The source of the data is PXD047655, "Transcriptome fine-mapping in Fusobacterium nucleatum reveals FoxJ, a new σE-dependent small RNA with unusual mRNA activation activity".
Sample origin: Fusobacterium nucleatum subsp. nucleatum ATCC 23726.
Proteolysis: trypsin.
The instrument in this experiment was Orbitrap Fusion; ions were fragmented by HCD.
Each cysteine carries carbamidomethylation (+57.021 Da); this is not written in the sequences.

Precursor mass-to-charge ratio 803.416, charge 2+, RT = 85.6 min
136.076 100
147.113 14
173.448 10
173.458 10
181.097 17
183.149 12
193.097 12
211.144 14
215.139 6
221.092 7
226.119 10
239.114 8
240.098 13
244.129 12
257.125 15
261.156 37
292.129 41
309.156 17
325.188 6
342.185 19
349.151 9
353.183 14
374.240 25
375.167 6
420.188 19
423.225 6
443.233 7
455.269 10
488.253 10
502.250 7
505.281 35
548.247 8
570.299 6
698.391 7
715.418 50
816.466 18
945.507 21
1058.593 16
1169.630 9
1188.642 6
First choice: AGYQQLETPIMLNK - very high, 99%
PTMs: none
Molecular formula: C71H116N18O22S
Theoretical neutral mass: 1604.8232 Da
Bond coverage: 10 of 13
Taxon: Fusobacterium nucleatum
Neutral mass: 1604.817 Da
Peak annotations: 136.076 (immonium Y) | 147.113 (y(1)) | 183.149 (PI-CO internal) | 193.097 (GY-CO internal) | 211.144 (PI internal) | 221.092 (GY internal) | 244.129 (y(2)-NH3) | 257.125 (QQ internal) | 261.156 (y(2)) | 292.129 (b(3)) | 342.185 (PIM internal) | 349.151 (GYQ internal) | 374.240 (y(3)) | 420.188 (b(4)) | 443.233 (TPIM internal) | 455.269 (PIML internal) | 488.253 (y(4)-NH3) | 505.281 (y(4)) | 548.247 (b(5)) | 698.391 (y(6)-NH3) | 715.418 (y(6)) | 816.466 (y(7)) | 945.507 (y(8)) | 1058.593 (y(9)) | 1169.630 (y(10)-NH3)